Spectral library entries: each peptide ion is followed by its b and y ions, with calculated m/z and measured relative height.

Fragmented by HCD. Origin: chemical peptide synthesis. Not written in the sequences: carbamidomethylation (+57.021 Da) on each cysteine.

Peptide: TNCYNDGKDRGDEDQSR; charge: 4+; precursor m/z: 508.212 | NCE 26
216.098	11 (b2+)
262.151	1 (y2+)
376.129	2 (b3+)
390.210	3 (y3+)
421.529	15 (y11+++)
459.871	2 (y12+++)
481.718	2 (y8++)
497.885	10 (y13+++)
505.237	2 (y4+)
539.231	5 (y9++)
552.240	25 (y14+++)
603.279	2 (y10++)
605.583	100 (y15+++)
631.790	6 (y11++)
634.279	2 (y5+)
641.267	1 (b11++)
643.598	36 (y16+++)
689.303	4 (y12++)
746.325	8 (y13++)
827.856	5 (y14++)

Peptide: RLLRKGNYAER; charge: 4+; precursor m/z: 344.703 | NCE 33
175.119	87 (y1+)
270.192	31 (b2+)
280.184	3 (b7+++)
304.162	86 (y2+)
362.751	19 (b6++)
375.199	100 (y3+)
383.277	9 (b3+)
419.772	60 (b7++)
501.304	3 (b8++)
538.262	14 (y4+)
539.378	5 (b4+)

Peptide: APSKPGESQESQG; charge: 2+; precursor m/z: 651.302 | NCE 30
169.097	29 (b2+)
204.098	50 (y2+)
256.129	23 (b3+)
291.130	43 (y3+)
384.224	52 (b4+)
420.173	12 (y4+)
441.719	9 (b9++)
506.241	44 (b10++)
549.757	37 (b11++)
613.786	45 (b12++)
615.784	66 (y12++)
635.263	9 (y6+)
667.341	34 (b7+)
754.373	13 (b8+)
882.432	50 (b9+)
918.380	83 (y9+)
1011.474	100 (b10+)
1046.475	8 (y10+)
1098.506	64 (b11+)
1133.507	29 (y11+)

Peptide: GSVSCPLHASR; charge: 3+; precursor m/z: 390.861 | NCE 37
145.061	10 (b2+)
175.119	32 (y1+)
235.627	29 (y4++)
262.151	10 (y2+)
292.169	7 (y5++)
333.188	34 (y3+)
340.696	20 (y6++)
420.711	5 (y7++)
470.247	58 (y4+)
583.331	29 (y5+)
680.384	100 (y6+)
840.414	5 (y7+)
909.425	2 (b9+)
927.447	5 (y8+)

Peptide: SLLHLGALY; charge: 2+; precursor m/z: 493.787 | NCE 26
182.081	100 (y1+)
201.123	6 (b2+)
295.165	14 (y2+)
314.207	2 (b3+)
346.708	2 (b7++)
403.250	2 (b8++)
451.266	8 (b4+)
564.350	14 (b5+)
621.372	10 (b6+)
673.367	3 (y6+)
692.409	92 (b7+)
786.451	16 (y7+)
805.493	85 (b8+)

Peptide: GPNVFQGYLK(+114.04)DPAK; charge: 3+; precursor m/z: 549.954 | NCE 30
147.113	30 (y1+)
155.081	17 (b2+)
218.150	21 (y2+)
269.124	21 (b3+)
315.203	100 (y3+)
336.687	5 (y5++)
368.193	22 (b4+)
393.229	16 (y6++)
430.230	31 (y4+)
474.761	5 (y7++)
515.261	18 (b5+)
567.301	5 (y9++)
640.835	20 (y10++)
643.320	9 (b6+)
672.367	82 (y5+)
690.370	7 (y11++)
700.341	24 (b7+)
747.391	5 (y12++)
785.452	71 (y6+)
863.405	7 (b8+)
948.515	16 (y7+)
1005.536	60 (y8+)
1133.595	6 (y9+)
1280.663	6 (y10+)

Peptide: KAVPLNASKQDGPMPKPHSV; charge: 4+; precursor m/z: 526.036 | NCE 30
118.086	6 (y1+)
200.139	12 (b2+)
205.118	31 (y2+)
299.208	50 (b3+)
332.692	38 (y6++)
396.261	12 (b4+)
398.213	6 (y7++)
439.230	44 (y4+)
475.250	38 (y9++)
509.345	12 (b5+)
532.763	12 (y10++)
576.822	19 (b11++)
601.645	100 (y17+++)
605.333	88 (b12++)
623.388	12 (b6+)
633.009	31 (b18+++)
634.668	25 (y18+++)
664.378	94 (y6+)
694.425	12 (b7+)
704.356	19 (y13++)
739.875	19 (y14++)
796.896	31 (y15++)
853.438	12 (y16++)
901.965	12 (y17++)

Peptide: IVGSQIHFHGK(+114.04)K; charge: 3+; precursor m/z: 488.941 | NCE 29
147.113	3 (y1+)
213.160	9 (b2+)
389.251	2 (y2+)
434.233	4 (y6++)
446.272	7 (y3+)
490.775	3 (y7++)
554.804	2 (y8++)
583.331	8 (y4+)
598.320	9 (y9++)
626.831	100 (y10++)
676.365	37 (y11++)
730.399	7 (y5+)
867.458	10 (y6+)
980.542	3 (y7+)